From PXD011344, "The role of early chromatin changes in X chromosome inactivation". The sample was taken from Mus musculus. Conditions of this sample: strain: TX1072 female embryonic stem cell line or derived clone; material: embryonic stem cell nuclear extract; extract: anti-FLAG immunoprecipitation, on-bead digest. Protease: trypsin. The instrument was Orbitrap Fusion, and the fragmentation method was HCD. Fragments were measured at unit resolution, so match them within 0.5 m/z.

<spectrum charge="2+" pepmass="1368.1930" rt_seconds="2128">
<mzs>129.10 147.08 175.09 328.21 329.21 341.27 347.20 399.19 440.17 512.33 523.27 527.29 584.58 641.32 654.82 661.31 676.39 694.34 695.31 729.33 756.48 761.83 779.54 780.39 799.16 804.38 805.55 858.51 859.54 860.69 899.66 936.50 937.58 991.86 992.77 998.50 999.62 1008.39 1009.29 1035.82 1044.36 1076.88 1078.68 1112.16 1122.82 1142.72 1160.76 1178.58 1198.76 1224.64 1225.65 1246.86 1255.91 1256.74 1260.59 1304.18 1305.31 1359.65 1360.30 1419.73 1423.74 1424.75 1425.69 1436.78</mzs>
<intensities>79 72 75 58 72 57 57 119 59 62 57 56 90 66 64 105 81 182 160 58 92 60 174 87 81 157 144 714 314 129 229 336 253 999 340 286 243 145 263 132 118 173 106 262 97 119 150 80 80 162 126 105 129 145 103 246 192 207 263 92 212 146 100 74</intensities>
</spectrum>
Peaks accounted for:
ion	m/z
y1	147.08
y7	804.38
y14++	756.48
y22++	1076.88
y26++	1255.91
y27++	1304.18
b3	341.27
b4	440.17
b5	527.29
b9	799.16
b12	998.50
b14	1224.64
b15++	661.31
y1-H2O	129.10
b13-NH3	1078.68
y11 or y26-H2O++	1246.86
b14 M+1	1225.65
Assignment: KPDVSGSGAGAAPEPPASLLEPSRETSK
Confidence: fairly high, 90%
Other possibilities: none in contention
PTMs: none; Elemental formula: C116H191N33O43; Mass error: -2.2 ppm; Share of listed intensity explained: 20%; From protein: Protein phosphatase Slingshot homolog 1 (Ssh1, Q76I79); Location: 725-752; Organism: Mus musculus; Observed mass: 2734.371 Da; Order taken from the database: S7-A9, G10-A12, P13-E14, P16-E21, P22-S27